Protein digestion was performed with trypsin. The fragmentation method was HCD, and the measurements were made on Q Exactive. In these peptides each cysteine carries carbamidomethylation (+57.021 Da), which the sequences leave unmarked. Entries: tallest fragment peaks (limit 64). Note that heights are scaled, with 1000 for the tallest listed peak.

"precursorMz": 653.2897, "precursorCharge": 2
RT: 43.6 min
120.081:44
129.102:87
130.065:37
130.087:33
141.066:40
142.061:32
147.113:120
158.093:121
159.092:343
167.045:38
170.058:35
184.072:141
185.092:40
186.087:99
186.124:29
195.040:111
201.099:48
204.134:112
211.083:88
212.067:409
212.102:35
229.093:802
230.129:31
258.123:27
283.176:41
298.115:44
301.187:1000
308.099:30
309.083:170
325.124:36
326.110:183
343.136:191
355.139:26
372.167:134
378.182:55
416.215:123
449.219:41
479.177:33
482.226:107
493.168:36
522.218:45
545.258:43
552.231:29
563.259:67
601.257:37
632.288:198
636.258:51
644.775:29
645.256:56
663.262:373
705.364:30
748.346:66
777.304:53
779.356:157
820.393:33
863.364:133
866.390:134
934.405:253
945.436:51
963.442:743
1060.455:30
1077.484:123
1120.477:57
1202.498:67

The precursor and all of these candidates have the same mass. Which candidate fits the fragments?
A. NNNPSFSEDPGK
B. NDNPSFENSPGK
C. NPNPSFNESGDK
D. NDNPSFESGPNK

NNNPSFSEDPGK, listed as A.

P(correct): 99%
Explained peaks: 301.187 (y3), 229.093 (b2), 963.442 (y9), 212.067 (b2-NH3), 663.262 (int PSFSED), 632.288 (y6), 343.136 (b3), 326.110 (b3-NH3), 779.356 (y7), 866.390 (y8), 416.215 (y4), 1077.484 (y10), 147.113 (y1), 204.134 (y2), 482.226 (y9^2), 211.083 (b2-H2O), 129.102 (y1-H2O), 945.436 (y9-H2O), 201.099 (a2), 120.081 (imm(F)), 545.258 (y5), 283.176 (y3-H2O), 185.092 (int PS), 325.124 (b3-H2O), 212.102 (int NP), 130.087 (y1-NH3), 479.177 (int FSED), 1060.455 (y10-NH3), 644.775 (precursor-NH3^2), 186.124 (y2-H2O)